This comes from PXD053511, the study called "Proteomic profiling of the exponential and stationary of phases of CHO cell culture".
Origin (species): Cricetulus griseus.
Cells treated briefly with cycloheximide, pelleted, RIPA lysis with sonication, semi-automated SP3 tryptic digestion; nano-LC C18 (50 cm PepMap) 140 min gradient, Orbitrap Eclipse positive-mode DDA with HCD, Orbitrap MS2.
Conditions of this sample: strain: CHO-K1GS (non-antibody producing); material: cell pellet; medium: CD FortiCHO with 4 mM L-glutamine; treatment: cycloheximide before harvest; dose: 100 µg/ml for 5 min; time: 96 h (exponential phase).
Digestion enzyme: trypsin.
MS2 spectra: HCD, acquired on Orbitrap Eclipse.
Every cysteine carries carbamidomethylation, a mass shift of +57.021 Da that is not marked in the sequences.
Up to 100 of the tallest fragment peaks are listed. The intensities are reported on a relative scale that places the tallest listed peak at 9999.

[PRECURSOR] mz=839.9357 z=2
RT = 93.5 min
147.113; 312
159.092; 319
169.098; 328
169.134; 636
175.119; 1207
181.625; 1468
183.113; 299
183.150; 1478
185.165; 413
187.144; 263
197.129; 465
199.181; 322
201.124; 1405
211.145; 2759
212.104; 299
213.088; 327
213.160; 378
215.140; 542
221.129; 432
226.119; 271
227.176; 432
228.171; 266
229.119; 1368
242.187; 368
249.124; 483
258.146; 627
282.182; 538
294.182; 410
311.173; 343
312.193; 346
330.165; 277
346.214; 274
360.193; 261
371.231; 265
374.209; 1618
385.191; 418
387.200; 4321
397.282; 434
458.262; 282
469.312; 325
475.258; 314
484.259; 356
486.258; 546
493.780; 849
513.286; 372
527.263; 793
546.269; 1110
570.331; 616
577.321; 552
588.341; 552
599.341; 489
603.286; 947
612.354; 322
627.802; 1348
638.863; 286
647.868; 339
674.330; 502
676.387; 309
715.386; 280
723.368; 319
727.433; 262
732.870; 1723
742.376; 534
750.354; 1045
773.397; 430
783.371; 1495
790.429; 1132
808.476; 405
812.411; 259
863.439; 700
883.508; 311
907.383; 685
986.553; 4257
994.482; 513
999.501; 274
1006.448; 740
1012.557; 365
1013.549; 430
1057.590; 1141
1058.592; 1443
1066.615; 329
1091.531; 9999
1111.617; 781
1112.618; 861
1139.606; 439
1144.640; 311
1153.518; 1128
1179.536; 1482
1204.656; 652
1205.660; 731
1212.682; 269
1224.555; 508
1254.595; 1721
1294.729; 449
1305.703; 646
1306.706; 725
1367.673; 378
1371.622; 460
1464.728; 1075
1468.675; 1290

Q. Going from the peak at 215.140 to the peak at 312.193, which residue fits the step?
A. The spacing comes out at 97.053. That corresponds to proline (P), residue mass 97.053.

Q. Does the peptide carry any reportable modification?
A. Modifications to report: none.

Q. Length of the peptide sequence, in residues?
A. It has 15 residues.

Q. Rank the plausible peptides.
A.
* LTPLYPMLFGGGQER, 0.99

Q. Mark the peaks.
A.
y10	1091.531
y13++	732.870
y11	1254.595
internal PLY	374.209
y11++	627.802
y1	175.119
y5	546.269
y13	1464.728
y7	750.354
y6	603.286
y8	863.439
b5-H2O	570.331
b5	588.341
b2	215.140
y9	994.482
b2-H2O	197.129
b3-H2O	294.182
y12	1367.673
b3	312.193
internal TPLY	475.258
internal PLYPML	715.386
a2	187.144
Looks chimeric with: VETGVLKPGMVVTFAPVNVTTEVK [z=3] - y1 147.113, b2 229.119, b3 330.165, b5 486.258, y5 577.321, b6 599.341, y6 676.387, b7 727.433, y7 790.429, y9 986.553, b10 1012.557, y10 1057.590, b11 1111.617, y11 1204.656, y12 1305.703